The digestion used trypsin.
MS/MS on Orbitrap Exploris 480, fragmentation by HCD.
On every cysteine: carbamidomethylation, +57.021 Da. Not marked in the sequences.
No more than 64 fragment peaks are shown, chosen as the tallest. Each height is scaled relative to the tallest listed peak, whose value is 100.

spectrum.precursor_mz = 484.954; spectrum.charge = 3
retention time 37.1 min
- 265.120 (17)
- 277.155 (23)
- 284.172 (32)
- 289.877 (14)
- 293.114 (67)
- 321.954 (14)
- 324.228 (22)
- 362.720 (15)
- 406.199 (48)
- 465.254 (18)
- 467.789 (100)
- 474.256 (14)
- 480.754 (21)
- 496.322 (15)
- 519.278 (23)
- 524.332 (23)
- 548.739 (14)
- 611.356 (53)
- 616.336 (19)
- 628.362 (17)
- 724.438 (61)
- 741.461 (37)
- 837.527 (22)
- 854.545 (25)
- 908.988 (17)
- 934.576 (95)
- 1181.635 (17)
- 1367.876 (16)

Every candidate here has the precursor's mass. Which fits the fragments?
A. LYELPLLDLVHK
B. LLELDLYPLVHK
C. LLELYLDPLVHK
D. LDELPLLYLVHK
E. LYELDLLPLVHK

LYELPLLDLVHK, option A. b and y ions matched to peaks: 13 for A, 2 for B, 2 for C, 2 for D and 8 for E.

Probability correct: 99%
Peak identities: {"y2": 284.172, "y4": 496.322, "y5": 611.356, "y6": 724.438, "y6^2": 362.720, "y7": 837.527, "y8": 934.576, "y8^2": 467.789, "y9^2": 524.332, "b2": 277.155, "b3": 406.199, "b4": 519.278, "b5": 616.336, "int. YE-CO": 265.120, "int. YE": 293.114, "int. LPL": 324.228}